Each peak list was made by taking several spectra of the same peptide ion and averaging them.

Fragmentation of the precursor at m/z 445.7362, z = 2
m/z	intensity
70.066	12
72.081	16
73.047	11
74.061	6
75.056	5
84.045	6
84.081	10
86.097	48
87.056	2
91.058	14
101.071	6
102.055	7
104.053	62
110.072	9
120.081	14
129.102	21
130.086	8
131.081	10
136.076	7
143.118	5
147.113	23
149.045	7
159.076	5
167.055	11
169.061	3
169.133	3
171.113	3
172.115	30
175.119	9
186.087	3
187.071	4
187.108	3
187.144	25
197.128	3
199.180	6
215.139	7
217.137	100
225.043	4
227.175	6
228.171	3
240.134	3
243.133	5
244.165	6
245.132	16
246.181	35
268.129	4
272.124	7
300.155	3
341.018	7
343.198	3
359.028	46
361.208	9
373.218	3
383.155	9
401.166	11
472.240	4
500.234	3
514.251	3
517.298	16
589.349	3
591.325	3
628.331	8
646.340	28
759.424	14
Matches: {"MLEGVDVK": "confident"}
Mods: none
Chemical formula: C38H67N9O13S
Theoretical neutral mass: 889.4579 Da
Bond coverage: 6 of 7
Protein match: UDP-galactopyranose mutase (glf, P37747)
Protein's organism: Escherichia coli
Residues whose order the peaks leave open: G4-V5
Annotation:
72.081 → imm V
84.045 → imm E-H2O
84.081 → imm K-NH3
86.097 → imm L/I
102.055 → imm E
104.053 → imm M
129.102 → y1-H2O
130.086 → y1-NH3
147.113 → y1
159.076 → internal EG-CO
169.061 → internal EG-H2O
187.071 → internal EG
215.139 → internal LE-CO
217.137 → a2
228.171 → y2-H2O
243.133 → internal LE
245.132 → b2
246.181 → y2
272.124 → internal GVD
300.155 → internal LEG
343.198 → y3-H2O
361.208 → y3
401.166 → internal EGVD
517.298 → y5
628.331 → y6-H2O
646.340 → y6
759.424 → y7

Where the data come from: organism=Escherichia coli. Fragmentation by HCD.